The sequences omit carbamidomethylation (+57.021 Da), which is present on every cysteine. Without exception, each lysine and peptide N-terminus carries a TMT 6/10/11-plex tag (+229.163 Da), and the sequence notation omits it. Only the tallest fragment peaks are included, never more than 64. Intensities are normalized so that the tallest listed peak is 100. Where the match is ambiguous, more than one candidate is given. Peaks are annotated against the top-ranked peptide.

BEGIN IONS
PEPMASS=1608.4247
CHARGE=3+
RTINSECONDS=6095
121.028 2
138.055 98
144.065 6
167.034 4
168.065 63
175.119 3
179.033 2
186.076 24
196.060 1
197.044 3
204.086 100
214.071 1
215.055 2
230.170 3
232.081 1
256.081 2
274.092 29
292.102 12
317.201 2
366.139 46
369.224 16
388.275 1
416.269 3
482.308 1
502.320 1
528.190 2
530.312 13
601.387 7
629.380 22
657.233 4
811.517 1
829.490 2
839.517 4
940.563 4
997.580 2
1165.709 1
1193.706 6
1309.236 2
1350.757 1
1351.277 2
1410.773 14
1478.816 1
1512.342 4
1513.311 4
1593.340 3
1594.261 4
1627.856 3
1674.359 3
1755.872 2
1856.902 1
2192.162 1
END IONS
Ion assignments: {"138.055": "HexNAc fragment", "144.065": "HexNAc fragment", "168.065": "HexNAc-2H2O", "175.119": "y1", "186.076": "HexNAc-H2O", "204.086": "HexNAc", "230.170": "whole tag", "274.092": "NeuAc-H2O", "292.102": "NeuAc", "317.201": "b1", "366.139": "HexHexNAc", "369.224": "y3", "388.275": "a2", "416.269": "b2", "482.308": "y4", "502.320": "a3", "528.190": "Hex2HexNAc", "530.312": "b3", "601.387": "a4", "629.380": "b4", "657.233": "HexHexNAcNeuAc", "811.517": "a6", "829.490": "y7", "839.517": "b6", "940.563": "b7", "997.580": "b8", "1165.709": "a10", "1193.706": "b10", "1309.236": "Y0++", "1410.773": "Y1++", "1593.340": "Y3++"}
Potential peptides:
1. SVNVPITGPVPTSPN[+2204.7724]VTVFIPPR isolated at M+1 - probable, 90%
Calculated mass: 4821.2567 Da | Bonds covered: 12 of 22 | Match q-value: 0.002 | Measured neutral mass: 4822.252 Da (M+1 peak) | Stretches of unproven order: P5-I6, P9-V10, P11-V16, T17-F19

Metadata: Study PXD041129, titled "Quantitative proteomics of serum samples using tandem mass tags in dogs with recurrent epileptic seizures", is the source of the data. Organism of origin: Canis lupus. Experimental condition: material: serum. The digest was prepared with trypsin. Data were collected on Q Exactive.